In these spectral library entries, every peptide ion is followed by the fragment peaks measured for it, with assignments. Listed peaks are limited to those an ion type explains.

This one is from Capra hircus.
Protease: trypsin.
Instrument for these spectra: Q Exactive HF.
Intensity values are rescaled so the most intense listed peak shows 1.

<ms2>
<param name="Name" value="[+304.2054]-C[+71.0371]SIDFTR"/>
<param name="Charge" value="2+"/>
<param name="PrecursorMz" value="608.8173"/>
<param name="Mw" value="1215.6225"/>
<mz>112.09 158.09 175.12 259.14 276.17 316.15 406.21 423.24 451.26 479.26 521.24 538.26 548.28 566.29 651.36 738.38 794.40</mz>
<intensity>0.11 0.20 0.69 0.26 0.11 0.08 0.10 1.00 0.08 0.21 0.08 0.20 0.09 0.16 0.11 0.24 0.37</intensity>
<annotation>"imm(R-NH3)" "y1-NH3+" "y1+" "y2-NH3+" "y2+" "internal SID" "y3-NH3+" "y3+" "a1+" "b1+" "y4-NH3+" "y4+" "b2-H2O+" "b2+" "y5+" "y6+" "b4+"</annotation>
</ms2>
P(correct): 90%

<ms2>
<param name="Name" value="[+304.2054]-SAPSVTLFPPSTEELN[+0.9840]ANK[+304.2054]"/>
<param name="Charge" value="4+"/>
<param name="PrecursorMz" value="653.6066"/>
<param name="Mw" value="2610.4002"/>
<mz>102.06 167.08 185.09 282.14 305.21 392.24 424.24 435.28 445.27 451.31 463.28 512.23 565.36 619.37 629.35 636.39 647.36 746.43 751.43 752.89 829.47 847.48 942.55 960.56 1107.64</mz>
<intensity>0.20 0.14 0.12 0.15 0.22 0.38 0.24 0.15 0.23 0.49 1.00 0.17 0.36 0.11 0.31 0.26 0.55 0.40 0.26 0.28 0.66 0.56 0.12 0.30 0.16</intensity>
<annotation>"imm(E)" "internal PS-H2O" "internal PS" "internal PPS" "cleaved tag" "b1+" "y5-NH3++" "a2+" "b2-H2O+" "y1+" "b2+" "internal PPSTE" "y2+" "y3-NH3+" "b4-H2O+" "y3+" "b4+" "b5+" "y4+" "y11++" "b6-H2O+" "b6+" "b7-H2O+" "b7+" "b8+"</annotation>
</ms2>
P(correct): 98%